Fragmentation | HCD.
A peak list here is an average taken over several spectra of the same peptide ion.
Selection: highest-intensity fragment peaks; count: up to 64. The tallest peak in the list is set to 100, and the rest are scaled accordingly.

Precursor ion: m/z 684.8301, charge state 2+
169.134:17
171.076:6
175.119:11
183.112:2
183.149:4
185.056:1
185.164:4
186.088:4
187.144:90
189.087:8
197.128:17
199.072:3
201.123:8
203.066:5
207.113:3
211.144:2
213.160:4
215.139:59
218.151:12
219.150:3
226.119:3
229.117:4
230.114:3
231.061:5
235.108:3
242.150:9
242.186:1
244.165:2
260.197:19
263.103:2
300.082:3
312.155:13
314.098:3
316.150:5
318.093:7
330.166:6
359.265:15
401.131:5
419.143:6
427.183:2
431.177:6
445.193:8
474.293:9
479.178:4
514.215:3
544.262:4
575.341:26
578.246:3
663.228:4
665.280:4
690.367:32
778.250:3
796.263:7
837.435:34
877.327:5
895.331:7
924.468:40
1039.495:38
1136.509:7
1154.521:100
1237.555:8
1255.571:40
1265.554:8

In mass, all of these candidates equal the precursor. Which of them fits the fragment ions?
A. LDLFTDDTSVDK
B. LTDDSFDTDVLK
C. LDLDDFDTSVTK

Choice B (LTDDSFDTDVLK). Matched b and y ions per candidate: 3 for A, 13 for B and 3 for C.

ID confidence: 99%
Marked peaks: 185.056 -> internal-DS-H2O, 185.164 -> internal-VL-CO, 187.144 -> a2, 197.128 -> b2-H2O, 203.066 -> internal-DS, 207.113 -> internal-SF-CO, 213.160 -> internal-VL, 215.139 -> b2, 231.061 -> internal-DD, 235.108 -> internal-SF, 242.186 -> y2-H2O, 260.197 -> y2, 263.103 -> internal-FD, 300.082 -> internal-DDS-H2O, 312.155 -> b3-H2O, 316.150 -> internal-TDV, 318.093 -> internal-DDS, 330.166 -> b3, 359.265 -> y3, 419.143 -> internal-TDDS, 427.183 -> b4-H2O, 431.177 -> internal-DTDV, 445.193 -> b4, 474.293 -> y4, 479.178 -> internal-FDTD, 514.215 -> b5-H2O, 575.341 -> y5, 690.367 -> y6, 837.435 -> y7, 924.468 -> y8, 1039.495 -> y9, 1136.509 -> y10-H2O, 1154.521 -> y10, 1237.555 -> y11-H2O, 1255.571 -> y11